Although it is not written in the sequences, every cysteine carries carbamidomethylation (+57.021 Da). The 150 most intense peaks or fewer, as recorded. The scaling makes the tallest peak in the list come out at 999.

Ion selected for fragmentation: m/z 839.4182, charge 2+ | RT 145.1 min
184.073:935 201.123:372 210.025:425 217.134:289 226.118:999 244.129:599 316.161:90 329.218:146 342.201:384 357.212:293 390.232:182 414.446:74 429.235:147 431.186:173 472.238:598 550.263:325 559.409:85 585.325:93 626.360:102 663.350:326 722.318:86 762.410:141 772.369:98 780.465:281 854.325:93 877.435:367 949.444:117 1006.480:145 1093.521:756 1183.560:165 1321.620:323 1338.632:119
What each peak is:
390.23,y4
550.26,y5
663.35,y6
762.41,y7
877.44,y8
1006.48,y9
1093.52,y10
1321.62,y12
244.13,b2
357.21,b3
472.24,b4
585.33,b5
226.12,b2-H2O
329.22,a3
201.12,IS internal
342.20,LID internal
429.24,IDIS internal
Rank 1: (carb)-SLIDISEDVLCSGVK
Certainty: 90%
Modifications: carbamylation on the N-terminus
Molecular formula: C70H120N18O27S
Calculated monoisotopic mass: 1676.8291 Da
Error: -4.3 ppm
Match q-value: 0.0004
Taxon: Salmo salar
Neutral mass: 1676.822 Da

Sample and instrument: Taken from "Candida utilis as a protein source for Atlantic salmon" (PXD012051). The biological source of the sample is Salmo salar. Sample conditions: material: blood plasma. The proteins underwent trypsin digestion. MS instrument: Q Exactive.